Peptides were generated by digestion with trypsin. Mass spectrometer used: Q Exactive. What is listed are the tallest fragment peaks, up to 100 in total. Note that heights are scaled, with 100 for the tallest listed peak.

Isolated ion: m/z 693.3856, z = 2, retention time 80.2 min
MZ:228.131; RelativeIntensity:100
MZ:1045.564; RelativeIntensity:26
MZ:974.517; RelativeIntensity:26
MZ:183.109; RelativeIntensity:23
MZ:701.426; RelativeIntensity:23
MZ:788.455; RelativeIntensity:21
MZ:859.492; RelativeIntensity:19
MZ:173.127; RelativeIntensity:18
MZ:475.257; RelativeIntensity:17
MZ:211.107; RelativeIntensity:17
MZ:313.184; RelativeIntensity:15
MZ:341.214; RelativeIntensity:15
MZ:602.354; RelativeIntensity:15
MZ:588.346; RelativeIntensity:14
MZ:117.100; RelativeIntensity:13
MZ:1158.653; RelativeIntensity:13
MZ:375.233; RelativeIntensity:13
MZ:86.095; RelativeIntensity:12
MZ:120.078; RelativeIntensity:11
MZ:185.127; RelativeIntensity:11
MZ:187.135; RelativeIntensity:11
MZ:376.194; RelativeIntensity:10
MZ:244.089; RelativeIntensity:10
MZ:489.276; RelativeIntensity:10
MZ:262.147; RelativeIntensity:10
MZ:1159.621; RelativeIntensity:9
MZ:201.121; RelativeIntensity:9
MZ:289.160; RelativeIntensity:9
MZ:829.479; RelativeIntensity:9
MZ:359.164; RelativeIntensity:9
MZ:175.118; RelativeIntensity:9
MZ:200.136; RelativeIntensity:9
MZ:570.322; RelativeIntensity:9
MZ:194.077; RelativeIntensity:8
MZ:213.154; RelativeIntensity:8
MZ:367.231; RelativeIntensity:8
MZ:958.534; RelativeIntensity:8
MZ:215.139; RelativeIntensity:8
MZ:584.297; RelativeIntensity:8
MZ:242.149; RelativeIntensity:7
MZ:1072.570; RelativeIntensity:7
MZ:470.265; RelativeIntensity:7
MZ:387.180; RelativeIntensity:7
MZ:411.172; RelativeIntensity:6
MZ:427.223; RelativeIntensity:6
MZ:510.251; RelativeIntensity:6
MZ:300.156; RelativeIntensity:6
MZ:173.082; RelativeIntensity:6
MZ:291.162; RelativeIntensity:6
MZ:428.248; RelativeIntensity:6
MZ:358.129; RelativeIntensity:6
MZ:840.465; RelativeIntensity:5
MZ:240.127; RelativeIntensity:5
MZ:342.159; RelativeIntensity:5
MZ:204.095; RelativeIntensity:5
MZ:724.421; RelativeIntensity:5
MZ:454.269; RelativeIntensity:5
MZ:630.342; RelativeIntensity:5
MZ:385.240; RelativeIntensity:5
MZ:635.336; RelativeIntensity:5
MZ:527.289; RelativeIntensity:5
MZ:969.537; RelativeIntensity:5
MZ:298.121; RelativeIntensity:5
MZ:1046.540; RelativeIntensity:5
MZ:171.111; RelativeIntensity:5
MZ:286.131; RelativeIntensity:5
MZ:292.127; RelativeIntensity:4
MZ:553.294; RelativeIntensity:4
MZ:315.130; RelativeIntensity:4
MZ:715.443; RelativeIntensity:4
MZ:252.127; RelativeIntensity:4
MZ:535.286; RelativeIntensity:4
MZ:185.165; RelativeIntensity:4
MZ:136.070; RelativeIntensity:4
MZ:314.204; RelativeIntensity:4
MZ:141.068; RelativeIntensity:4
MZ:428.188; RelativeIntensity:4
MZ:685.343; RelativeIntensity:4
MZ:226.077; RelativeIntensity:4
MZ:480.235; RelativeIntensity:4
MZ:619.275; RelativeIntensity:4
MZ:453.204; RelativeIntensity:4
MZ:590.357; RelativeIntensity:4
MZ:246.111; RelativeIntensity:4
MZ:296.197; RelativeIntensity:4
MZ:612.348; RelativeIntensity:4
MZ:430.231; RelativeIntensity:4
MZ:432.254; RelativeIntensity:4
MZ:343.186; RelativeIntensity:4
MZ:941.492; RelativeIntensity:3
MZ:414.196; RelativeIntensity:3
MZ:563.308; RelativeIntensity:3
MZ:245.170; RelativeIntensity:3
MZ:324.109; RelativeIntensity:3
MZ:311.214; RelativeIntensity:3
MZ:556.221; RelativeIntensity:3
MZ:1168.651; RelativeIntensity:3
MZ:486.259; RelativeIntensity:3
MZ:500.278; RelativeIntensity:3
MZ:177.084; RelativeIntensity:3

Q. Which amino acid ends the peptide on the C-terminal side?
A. R = arginine.

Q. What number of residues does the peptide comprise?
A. Its length is 13 residues.

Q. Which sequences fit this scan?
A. NLASAVELVNISR
Posterior probability: 0.99

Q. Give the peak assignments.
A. L/I immonium 86.095, y1 175.118, a2 200.136, b2-NH3 211.107, b2 228.131, y2 262.147, internal-AVE 300.156, y3 375.233, y4 489.276, y5 588.346, b7 685.343, y6 701.426, y11 1158.653

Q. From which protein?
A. Uncharacterized protein (MAL03_07730, A0A9Q8RCC4, Leptospira noguchii), residues 53 to 65.

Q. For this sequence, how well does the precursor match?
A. Calculation gives m/z 693.3910, hence an error of -7.8 ppm.

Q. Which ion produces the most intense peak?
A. m/z: 228.131 | Ion: b2 | Description: the first 2 residues (NL), charge 1+

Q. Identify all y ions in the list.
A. y1, y2, y3, y4, y5, y6 and y11.